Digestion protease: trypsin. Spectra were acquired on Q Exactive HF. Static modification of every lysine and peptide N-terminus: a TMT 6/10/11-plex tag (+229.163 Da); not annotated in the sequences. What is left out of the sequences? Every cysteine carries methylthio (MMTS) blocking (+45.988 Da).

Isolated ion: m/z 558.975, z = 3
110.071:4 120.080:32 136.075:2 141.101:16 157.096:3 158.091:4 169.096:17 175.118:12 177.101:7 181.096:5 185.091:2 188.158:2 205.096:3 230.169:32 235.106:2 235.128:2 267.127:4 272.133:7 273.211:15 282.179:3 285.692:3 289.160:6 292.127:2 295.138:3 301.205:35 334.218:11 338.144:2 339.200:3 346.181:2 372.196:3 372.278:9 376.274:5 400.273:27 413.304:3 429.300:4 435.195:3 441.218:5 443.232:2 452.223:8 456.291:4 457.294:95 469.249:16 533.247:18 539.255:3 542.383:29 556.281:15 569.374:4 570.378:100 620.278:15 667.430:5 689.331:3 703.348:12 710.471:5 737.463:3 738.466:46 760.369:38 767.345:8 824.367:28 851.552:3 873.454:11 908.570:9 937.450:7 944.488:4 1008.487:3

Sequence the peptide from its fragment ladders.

Precursor: m/z 558.975; charge: 3+; neutral mass: 1673.903 Da.

y series (read from the C-terminus; start 19.018, water plus a proton):
y1 175.118: +156.100 = R
y2 289.160: +114.042 = N
y4 533.247: +244.087 = a gap (could be D + E, or M(+15.99) + P, in either order)
y5 620.278: +87.031 = S
y6 767.345: +147.067 = F
y7 824.367: +57.022 = G
y8 937.450: +113.083 = L/I
y9 1008.487: +71.037 = A
Difference between MH+ and the last y ion: 666.42 = unidentified residues

b ladder from the N-terminus, baseline proton = 1.007:
b1 301.205: +300.198 = A with the terminal +229.16
b2 400.273: +99.068 = V
b3 457.294: +57.021 = G
b4 570.378: +113.084 = L/I
b5 667.430: +97.052 = P
b6 738.466: +71.036 = A
b7 851.552: +113.086 = L/I
b8 908.570: +57.018 = G

These singly charged ions give only part of the sequence: AVGLPALGFS[gap 244.087]NR. L = Leu or Ile.

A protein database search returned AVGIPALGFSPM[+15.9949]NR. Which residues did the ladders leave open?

244.087 Da is PM[+15.9949], whose residues add up to 244.088.
Its calculated mass is 1673.913 Da, and the precursor gives 1673.903.

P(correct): 99%
Labelled peaks: Imm-F at 120.080, int(PA-CO) at 141.101, int(VG) at 157.096, y1-NH3 at 158.091, int(PA) at 169.096, y1 at 175.118, int(GF-CO) at 177.101, int(SP) at 185.091, int(GF) at 205.096, intact tag at 230.169, int(FS) at 235.106, y4-CH4SO 2+ at 235.128, y4 2+ at 267.127, y2-NH3 at 272.133, a1 at 273.211, int(IPA) at 282.179, y2 at 289.160, int(GFS) at 292.127, b1 at 301.205, int(GIPA) at 339.200, y3-CH4SO at 372.196, a2 at 372.278, b2 at 400.273, a3 at 429.300, b3 at 457.294, y4-CH4SO at 469.249, y4 at 533.247, a4 at 542.383, y5-CH4SO at 556.281, b4 at 570.378, y5 at 620.278, b5 at 667.430, y6-CH4SO at 703.348, a6 at 710.471, b6 at 738.466, y7-CH4SO at 760.369, y6 at 767.345, y7 at 824.367, b7 at 851.552, y8-CH4SO at 873.454, b8 at 908.570, y8 at 937.450, y9-CH4SO at 944.488, y9 at 1008.487